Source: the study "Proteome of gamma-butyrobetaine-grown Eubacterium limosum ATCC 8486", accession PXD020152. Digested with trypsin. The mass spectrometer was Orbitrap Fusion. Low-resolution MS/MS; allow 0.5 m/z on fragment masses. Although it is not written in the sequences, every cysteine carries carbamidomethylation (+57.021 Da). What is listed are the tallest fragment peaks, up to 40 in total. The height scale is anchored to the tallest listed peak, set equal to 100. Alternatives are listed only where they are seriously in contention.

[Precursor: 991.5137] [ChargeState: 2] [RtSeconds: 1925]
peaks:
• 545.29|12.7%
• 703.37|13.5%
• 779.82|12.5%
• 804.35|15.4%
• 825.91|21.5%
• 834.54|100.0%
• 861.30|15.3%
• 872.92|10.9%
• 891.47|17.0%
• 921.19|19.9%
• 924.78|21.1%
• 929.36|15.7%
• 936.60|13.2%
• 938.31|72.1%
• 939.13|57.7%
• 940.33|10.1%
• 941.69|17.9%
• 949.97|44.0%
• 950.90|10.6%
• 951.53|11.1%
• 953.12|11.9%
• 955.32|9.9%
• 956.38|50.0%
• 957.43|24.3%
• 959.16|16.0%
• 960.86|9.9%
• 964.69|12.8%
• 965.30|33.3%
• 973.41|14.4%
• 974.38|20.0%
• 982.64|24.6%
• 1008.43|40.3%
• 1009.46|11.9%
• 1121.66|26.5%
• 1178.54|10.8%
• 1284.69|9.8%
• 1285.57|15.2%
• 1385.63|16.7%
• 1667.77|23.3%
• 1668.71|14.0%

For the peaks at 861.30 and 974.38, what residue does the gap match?
Difference 113.08, in line with leucine or isoleucine (L/I) (residue mass 113.08).

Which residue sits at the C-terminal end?
Lysine, K.

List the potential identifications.
NSLPNATYIGFTGTPISTK
Chance of being right: 99%

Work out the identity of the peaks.
834.54 is y16^2+ | 956.38 is b9-H2O | 1008.43 is y10 | 1121.66 is y11 | 982.64 is precursor-H2O^2+ | 1667.77 is y16 | 974.38 is b9 | 1385.63 is y13 | 804.35 is y8 | 861.30 is b8 | 1668.71 is y16 M+1 | 703.37 is y7 | 545.29 is y5 | 1009.46 is y10 M+1 | 951.53 is y9 | 1178.54 is b11 | 1284.69 is y12

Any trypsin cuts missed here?
It has none.